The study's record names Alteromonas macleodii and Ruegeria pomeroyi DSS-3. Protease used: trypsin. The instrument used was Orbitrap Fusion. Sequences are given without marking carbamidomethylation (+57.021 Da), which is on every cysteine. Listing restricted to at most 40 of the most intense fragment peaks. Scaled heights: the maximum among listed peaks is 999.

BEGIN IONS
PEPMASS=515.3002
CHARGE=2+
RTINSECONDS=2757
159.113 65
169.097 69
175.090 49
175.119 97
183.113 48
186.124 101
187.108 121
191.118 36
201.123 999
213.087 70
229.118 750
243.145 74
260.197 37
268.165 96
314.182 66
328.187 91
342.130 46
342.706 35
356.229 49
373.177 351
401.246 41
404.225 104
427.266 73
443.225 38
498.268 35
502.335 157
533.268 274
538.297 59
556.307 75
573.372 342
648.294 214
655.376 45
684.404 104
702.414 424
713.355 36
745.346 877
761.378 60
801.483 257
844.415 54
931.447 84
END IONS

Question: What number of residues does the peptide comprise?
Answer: Peptide length = 10 residues.

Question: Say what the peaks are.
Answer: 260.197 is y2 | 502.335 is y5 | 573.372 is y6 | 702.414 is y7 | 801.483 is y8 | 401.246 is y8(2+) | 229.118 is b2 | 328.187 is b3 | 684.404 is y7-H2O | 342.706 is y7-H2O(2+) | 201.123 is a2 | 186.124 is internal-GK | 243.145 is internal-GGK | 314.182 is internal-AGGK | 356.229 is internal-GGKI

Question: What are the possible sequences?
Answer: DLVEAGGKIK (99%)
Likely interfering peptide: VSVPDEASAR [z=2] - 175.119 is y1 | 187.108 is b2 | 404.225 is y4 | 533.268 is y5 | 648.294 is y6 | 745.346 is y7 | 844.415 is y8 | 931.447 is y9